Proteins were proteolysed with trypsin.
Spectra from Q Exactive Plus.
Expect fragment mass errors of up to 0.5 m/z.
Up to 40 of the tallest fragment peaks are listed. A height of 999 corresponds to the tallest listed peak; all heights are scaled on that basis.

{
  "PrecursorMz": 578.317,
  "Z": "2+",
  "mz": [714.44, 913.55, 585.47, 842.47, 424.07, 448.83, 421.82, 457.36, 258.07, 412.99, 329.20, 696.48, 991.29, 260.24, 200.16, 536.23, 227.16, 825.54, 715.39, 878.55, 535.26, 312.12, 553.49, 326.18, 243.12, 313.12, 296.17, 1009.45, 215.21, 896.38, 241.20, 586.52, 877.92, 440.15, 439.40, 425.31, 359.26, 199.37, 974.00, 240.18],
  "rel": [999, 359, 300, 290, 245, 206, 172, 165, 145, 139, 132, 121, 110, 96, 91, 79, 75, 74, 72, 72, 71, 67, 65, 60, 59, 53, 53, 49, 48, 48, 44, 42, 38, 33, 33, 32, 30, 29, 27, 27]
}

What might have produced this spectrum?
ELAQEPEVLK [firm]

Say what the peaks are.
215.21 (a2), 243.12 (b2), 260.24 (y2), 296.17 (b3-H2O), 359.26 (y3), 412.99 (y7-H2O++), 421.82 (y7++), 457.36 (y8++), 585.47 (y5), 586.52 (y5 iso1), 696.48 (y6-H2O), 714.44 (y6), 715.39 (y6 iso1), 825.54 (y7-NH3), 842.47 (y7), 878.55 (b8-H2O), 896.38 (b8), 913.55 (y8)

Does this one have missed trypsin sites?
No site was missed.